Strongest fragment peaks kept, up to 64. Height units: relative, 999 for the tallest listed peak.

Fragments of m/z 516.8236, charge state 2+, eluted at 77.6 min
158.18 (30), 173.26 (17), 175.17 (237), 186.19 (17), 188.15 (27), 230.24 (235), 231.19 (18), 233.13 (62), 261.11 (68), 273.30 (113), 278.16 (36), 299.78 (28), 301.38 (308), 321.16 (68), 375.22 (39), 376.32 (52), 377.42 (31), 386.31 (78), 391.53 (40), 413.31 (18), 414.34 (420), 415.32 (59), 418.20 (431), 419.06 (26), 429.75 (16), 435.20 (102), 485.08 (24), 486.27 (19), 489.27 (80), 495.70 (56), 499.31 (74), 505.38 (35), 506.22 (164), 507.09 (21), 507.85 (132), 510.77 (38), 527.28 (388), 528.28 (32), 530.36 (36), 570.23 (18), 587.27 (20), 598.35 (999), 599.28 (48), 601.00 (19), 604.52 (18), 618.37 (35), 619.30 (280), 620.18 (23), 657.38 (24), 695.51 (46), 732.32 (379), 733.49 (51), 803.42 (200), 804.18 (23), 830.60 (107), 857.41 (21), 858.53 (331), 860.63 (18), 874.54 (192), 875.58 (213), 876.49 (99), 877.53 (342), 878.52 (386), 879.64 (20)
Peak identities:
b4 598.35
y3-NH3 418.20
b2 414.34
b3 527.28
y6 732.32
b6 858.53
y5 619.30
y1 175.17
y4 506.22
prec-H2O²⁺ 507.85
a1 273.30
y3 435.20
y4-NH3 489.27
a2 386.31
a3 499.31
y2-NH3 321.16
b2 M+1 415.32
y6 M+1 733.49
b4 M+1 599.28
b5 695.51
b3 M+1 528.28
y3-NH3 M+1 419.06
y5 M+1 620.18
y4 M+1 507.09
Leading candidate: [TMT6plex]-ALIAPYR
Chance of being right: 0.99
Modifications: a TMT 6/10/11-plex tag on the N-terminus
Molecular formula: C46[13C]4H82N11[15N]O11
Theoretical neutral mass: 1031.6331 Da
Mass error: -0.4 ppm
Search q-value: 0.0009
Species: Paratrimastix pyriformis
Precursor neutral mass: 1031.633 Da
Stretches of unproven order: none

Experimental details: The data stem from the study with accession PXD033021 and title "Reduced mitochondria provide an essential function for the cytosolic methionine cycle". Organism: Paratrimastix pyriformis. The sample: material: cells; tmt channels: differential centrifugation subcellular fractions (LOPIT). Proteolysis: trypsin. The mass spectrometer used was Orbitrap Fusion, with CID as the fragmentation method. Low-resolution MS/MS; allow 0.5 m/z on fragment masses.